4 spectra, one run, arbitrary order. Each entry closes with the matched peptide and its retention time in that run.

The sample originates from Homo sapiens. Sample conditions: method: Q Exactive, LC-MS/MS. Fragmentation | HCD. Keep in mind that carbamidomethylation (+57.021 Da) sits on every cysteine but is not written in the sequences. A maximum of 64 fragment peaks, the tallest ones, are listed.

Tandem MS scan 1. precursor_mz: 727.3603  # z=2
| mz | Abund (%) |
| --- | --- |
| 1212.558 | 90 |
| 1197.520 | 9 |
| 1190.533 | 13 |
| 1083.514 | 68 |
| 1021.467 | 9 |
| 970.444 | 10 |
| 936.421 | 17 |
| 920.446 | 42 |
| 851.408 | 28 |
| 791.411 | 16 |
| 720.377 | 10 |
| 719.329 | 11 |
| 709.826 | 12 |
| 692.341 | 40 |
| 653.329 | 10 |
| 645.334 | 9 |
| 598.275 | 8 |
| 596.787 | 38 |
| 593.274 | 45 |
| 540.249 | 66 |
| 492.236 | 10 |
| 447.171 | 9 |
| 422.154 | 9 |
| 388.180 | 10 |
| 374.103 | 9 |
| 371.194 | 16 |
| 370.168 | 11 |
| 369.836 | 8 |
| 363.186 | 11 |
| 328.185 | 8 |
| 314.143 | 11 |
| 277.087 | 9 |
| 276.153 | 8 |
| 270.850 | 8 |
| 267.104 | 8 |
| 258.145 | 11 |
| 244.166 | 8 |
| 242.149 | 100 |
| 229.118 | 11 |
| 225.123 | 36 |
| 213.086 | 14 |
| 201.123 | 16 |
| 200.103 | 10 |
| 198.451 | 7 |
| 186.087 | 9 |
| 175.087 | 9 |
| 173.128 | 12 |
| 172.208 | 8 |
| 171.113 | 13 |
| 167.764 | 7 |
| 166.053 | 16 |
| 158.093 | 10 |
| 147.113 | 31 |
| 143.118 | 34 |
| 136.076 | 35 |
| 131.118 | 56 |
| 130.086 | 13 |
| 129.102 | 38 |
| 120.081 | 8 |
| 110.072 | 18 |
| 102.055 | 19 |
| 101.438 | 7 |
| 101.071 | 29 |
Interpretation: LQEYEVVTESEK
Match probability: 0.99
Fragment matches: 242.149 (b2), 1212.558 (y10), 1083.514 (y9), 593.274 (y5), 920.446 (y8), 692.341 (y6), 129.102 (y1-18), 225.123 (b2-17), 136.076 (imm. Y), 147.113 (y1), 101.071 (imm. Q), 102.055 (imm. E), 201.123 (int VT), 371.194 (b3), 791.411 (y7), 130.086 (y1-17), 173.128 (int VT-28), 363.186 (y3), 258.145 (y2-18), 229.118 (int EV), 492.236 (y4), 447.171 (int TESE), 422.154 (int EYE), 328.185 (int EVV), 276.153 (y2), 598.275 (y10-17^2+)
RT: 51.2 min

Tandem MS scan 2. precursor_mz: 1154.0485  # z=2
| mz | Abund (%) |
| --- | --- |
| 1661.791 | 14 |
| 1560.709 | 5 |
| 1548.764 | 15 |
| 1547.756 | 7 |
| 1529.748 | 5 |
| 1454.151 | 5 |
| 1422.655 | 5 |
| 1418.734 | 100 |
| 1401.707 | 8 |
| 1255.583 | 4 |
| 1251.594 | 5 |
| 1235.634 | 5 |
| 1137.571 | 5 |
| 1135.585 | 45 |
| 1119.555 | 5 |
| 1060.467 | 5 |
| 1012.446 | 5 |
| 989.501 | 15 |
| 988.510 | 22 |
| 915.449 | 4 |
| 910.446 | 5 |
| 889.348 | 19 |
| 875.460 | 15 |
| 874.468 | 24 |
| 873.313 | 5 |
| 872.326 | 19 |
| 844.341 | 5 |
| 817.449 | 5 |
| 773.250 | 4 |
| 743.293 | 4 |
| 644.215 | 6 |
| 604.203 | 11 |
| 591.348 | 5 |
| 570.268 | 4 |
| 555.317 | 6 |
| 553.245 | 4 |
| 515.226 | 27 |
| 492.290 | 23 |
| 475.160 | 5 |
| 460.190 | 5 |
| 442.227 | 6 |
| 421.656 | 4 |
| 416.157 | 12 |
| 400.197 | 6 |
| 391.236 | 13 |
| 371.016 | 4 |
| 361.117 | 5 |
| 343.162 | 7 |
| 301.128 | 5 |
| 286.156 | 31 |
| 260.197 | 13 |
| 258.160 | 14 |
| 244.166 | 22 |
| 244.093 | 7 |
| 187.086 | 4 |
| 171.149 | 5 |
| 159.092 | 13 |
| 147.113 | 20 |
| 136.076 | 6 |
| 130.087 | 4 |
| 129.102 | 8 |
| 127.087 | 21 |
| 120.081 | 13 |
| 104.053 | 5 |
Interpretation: VWNDMNEPSVFNGPEVTMLK
Match probability: 0.99
Fragment matches: 1418.734 (y13), 1135.585 (y10), 286.156 (b2), 515.226 (b4), 874.468 (y8), 492.290 (y4), 988.510 (y9), 147.113 (y1), 889.348 (b7), 872.326 (b7-17), 258.160 (a2), 120.081 (imm. F), 260.197 (y2), 391.236 (y3), 159.092 (imm. W), 416.157 (int WND), 1401.707 (y13-17), 129.102 (y1-18), 244.093 (int NE), 400.197 (b3), 1529.748 (y14-18), 475.160 (int NDMN), 361.117 (int NDM), 104.053 (imm. M), 591.348 (y5), 301.128 (int WN), 817.449 (y7), 130.087 (y1-17)
RT: 172.4 min

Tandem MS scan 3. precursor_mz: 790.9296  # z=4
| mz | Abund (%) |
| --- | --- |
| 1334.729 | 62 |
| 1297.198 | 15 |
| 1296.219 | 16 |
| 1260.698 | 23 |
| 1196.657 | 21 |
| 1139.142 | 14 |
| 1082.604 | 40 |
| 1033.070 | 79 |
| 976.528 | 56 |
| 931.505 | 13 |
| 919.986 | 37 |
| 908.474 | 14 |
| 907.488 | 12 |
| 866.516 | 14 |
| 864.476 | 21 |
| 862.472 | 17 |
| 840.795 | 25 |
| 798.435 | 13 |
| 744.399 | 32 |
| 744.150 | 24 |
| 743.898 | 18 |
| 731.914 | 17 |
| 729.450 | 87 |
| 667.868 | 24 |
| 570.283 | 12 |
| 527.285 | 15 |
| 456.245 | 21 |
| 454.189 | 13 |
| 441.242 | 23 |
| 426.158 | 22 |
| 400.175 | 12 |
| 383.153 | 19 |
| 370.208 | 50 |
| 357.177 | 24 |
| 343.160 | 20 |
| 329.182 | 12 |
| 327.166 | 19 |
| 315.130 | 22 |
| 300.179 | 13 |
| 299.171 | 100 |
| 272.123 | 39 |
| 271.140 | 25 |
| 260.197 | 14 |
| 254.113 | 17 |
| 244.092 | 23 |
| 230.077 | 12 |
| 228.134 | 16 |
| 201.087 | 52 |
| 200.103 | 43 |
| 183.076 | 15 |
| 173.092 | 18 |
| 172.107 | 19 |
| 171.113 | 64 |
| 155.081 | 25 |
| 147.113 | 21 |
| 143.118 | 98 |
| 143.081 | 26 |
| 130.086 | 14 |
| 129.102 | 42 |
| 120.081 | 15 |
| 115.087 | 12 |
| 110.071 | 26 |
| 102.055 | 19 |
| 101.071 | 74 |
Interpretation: AVQAAEAGADLVLLDNFKPEELHPTATVLK
Match probability: 0.99
Fragment matches: 299.171 (b3), 143.118 (a2), 729.450 (y7), 1033.070 (y18^2+), 101.071 (imm. Q), 171.113 (b2), 1334.729 (y12), 976.528 (y17^2+), 201.087 (int AE), 370.208 (b4), 200.103 (int QA), 129.102 (y1-18), 1082.604 (y19^2+), 272.123 (int AAE), 919.986 (y16^2+), 143.081 (int AA), 110.071 (imm. H), 155.081 (int TA-18), 840.795 (y23^3+), 271.140 (int QAA), 667.868 (y12^2+), 357.177 (int GADL), 244.092 (int GAD), 1260.698 (y23^2+), 441.242 (b5), 315.130 (int AGAD), 456.245 (int LLDN), 147.113 (y1), 864.476 (y24^3+), 1196.657 (y21^2+), 343.160 (int LDN), 102.055 (imm. E), 172.107 (int QA-28), 173.092 (int TA), 862.472 (y15^2+), 254.113 (int AAE-18), 731.914 (y13^2+), 228.134 (int VQ), 120.081 (imm. F), 183.076 (int AE-18), 260.197 (y2), 130.086 (y1-17), 1139.142 (y20^2+), 866.516 (y8), 907.488 (y25^3+), 115.087 (int AA-28), 570.283 (b6), 230.077 (int DN)
RT: 188.9 min

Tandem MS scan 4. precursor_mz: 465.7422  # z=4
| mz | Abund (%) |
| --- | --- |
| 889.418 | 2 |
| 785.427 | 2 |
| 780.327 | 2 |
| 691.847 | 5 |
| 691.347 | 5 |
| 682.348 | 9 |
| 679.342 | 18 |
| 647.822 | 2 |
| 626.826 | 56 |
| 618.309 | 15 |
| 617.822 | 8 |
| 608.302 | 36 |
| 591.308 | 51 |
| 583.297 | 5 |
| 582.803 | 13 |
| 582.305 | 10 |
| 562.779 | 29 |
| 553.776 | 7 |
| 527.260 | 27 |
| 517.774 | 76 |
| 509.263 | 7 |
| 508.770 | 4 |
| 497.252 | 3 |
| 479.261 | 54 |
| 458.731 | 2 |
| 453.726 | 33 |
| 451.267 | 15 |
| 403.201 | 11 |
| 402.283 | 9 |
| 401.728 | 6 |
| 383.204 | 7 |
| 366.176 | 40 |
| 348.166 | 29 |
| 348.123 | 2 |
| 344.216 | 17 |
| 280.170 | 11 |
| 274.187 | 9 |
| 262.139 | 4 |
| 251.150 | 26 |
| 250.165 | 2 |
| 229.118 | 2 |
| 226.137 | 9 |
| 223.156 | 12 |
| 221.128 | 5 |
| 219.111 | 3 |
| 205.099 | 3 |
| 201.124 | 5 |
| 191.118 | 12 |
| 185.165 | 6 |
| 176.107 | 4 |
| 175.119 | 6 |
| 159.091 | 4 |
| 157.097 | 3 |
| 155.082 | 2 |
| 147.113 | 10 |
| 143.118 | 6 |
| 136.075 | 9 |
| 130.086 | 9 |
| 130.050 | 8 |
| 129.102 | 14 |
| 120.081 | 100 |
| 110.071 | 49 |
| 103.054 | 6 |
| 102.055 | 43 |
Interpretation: HLDIEAFTMDREVRK
Match probability: 0.99
Fragment matches: 120.081 (imm. F), 517.774 (y8^2+), 626.826 (y10^2+), 479.261 (b4), 591.308 (y9^2+), 110.071 (imm. H), 102.055 (imm. E), 366.176 (b3), 608.302 (b5), 348.166 (b3-18), 251.150 (b2), 679.342 (b6), 344.216 (y5^2+), 451.267 (a4), 618.309 (y10-17^2+), 129.102 (y1-18), 582.803 (y9-18^2+ iso1), 223.156 (a2), 191.118 (int AF-28), 147.113 (y1), 582.305 (y9-18^2+), 402.283 (y3), 682.348 (y11-18^2+), 130.086 (y1-17), 617.822 (y10-18^2+), 509.263 (y8-17^2+), 401.728 (y6^2+), 201.124 (int LD-28), 691.847 (y11^2+ iso1), 691.347 (y11^2+), 508.770 (y8-18^2+), 219.111 (int AF), 229.118 (int LD), 785.427 (y6-17), 348.123 (int TMD)
RT: 80.6 min